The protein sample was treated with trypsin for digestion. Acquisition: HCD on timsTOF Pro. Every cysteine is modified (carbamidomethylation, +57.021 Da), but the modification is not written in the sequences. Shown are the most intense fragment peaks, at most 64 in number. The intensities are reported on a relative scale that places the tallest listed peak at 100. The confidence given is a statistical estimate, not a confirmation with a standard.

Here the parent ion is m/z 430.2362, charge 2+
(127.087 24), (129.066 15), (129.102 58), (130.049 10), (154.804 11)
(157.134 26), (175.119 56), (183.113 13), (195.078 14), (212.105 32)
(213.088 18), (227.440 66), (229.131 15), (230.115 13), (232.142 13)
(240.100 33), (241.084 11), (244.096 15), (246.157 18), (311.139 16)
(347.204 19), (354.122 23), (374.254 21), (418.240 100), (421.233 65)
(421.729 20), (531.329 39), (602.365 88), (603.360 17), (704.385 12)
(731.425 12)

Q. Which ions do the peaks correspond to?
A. 175.119 y1, 229.131 y2-NH3, 230.115 a2, 240.100 b2-H2O, 241.084 b2-NH3, 246.157 y2, 311.139 b3-H2O, 347.204 y3, 418.240 y4, 421.233 p-H2O++, 421.729 p-NH3++, 531.329 y5, 602.365 y6

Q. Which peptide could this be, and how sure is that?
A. QEAIATAR
Certainty: 99%

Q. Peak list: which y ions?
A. y1, y2, y3, y4, y5 and y6.